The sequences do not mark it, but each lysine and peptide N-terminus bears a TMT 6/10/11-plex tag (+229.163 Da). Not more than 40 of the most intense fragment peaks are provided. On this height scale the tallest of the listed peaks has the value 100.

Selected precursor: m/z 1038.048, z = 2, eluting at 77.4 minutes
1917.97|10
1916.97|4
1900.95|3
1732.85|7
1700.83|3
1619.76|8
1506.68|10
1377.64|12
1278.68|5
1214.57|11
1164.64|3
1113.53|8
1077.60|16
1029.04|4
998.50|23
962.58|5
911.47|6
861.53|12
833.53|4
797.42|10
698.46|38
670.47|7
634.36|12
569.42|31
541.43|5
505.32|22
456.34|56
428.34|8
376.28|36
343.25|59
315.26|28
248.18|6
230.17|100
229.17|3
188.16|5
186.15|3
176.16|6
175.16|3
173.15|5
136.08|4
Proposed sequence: LLLEYTDSNYEEK - 0.99
Elemental formula: C88[13C]8H149N17[15N]2O31
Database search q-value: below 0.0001
Precursor neutral mass: 2074.081 Da
Order taken from the database: none
Peak annotations:
- 136.08: Y immonium
- 230.17: cleaved tag
- 315.26: a1
- 343.25: b1
- 376.28: y1
- 428.34: a2
- 456.34: b2
- 505.32: y2
- 541.43: a3
- 569.42: b3
- 634.36: y3
- 670.47: a4
- 698.46: b4
- 797.42: y4
- 833.53: a5
- 861.53: b5
- 911.47: y5
- 962.58: b6
- 998.50: y6
- 1029.04: precursor-H2O²⁺
- 1077.60: b7
- 1113.53: y7
- 1164.64: b8
- 1214.57: y8
- 1278.68: b9
- 1377.64: y9
- 1506.68: y10
- 1619.76: y11
- 1732.85: y12

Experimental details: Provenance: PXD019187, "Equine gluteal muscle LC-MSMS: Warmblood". Biological source: Equus caballus. Digestion protease: trypsin. Measured on Q Exactive HF.